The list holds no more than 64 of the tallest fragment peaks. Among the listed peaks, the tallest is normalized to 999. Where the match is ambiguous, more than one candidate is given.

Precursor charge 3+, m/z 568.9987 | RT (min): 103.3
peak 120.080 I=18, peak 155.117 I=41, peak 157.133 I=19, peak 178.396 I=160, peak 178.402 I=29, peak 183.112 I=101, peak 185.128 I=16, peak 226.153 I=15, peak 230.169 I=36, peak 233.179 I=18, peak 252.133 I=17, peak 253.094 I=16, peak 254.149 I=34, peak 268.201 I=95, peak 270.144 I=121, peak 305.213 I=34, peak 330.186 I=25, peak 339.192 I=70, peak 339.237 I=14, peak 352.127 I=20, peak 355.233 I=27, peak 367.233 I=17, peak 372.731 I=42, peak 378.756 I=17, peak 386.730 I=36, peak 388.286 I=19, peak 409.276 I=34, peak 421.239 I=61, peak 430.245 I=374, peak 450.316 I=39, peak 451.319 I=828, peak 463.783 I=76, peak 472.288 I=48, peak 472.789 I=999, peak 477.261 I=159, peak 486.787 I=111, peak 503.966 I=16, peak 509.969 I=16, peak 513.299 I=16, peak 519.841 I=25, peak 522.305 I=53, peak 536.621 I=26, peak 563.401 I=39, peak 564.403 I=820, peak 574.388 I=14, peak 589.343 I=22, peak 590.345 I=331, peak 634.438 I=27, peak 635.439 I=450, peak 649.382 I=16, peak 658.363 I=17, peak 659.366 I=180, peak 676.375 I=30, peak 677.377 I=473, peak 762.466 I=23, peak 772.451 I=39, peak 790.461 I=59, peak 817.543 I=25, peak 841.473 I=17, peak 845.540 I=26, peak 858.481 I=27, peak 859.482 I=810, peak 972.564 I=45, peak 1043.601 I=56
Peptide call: (tmtpro)-GDLSLS(ph)LALK(tmtpro) (99%)
Modified residues: a TMTpro tag on the N-terminus, phosphorylation on S6 and a TMTpro tag on K10
Matched intensity: 59%
Bonds covered: 7 of 9
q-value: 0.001
Protein's organism: Homo sapiens
Precursor neutral mass: 1703.974 Da
Annotation: 157.133 is internal LA-CO; 185.128 is internal LA; 305.213 is cleaved tag; 352.127 is internal S(ph)LA; 409.276 is y5-H3PO4^2; 451.319 is y1; 477.261 is b2; 564.403 is y2; 590.345 is b3; 635.439 is y3; 649.382 is a4; 659.366 is b4-H2O; 677.377 is b4; 762.466 is a5; 772.451 is b5-H2O; 790.461 is b5; 817.543 is y5-H3PO4; 859.482 is b6-H3PO4; 972.564 is b7-H3PO4; 1043.601 is b8-H3PO4

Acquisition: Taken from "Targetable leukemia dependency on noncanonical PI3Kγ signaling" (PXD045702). The sample derives from Homo sapiens. Sample conditions: extract: phosphopeptide enrichment (Fe-NTA). Protein digestion was performed with trypsin. MS instrument: Orbitrap Fusion Lumos | fragmentation: HCD.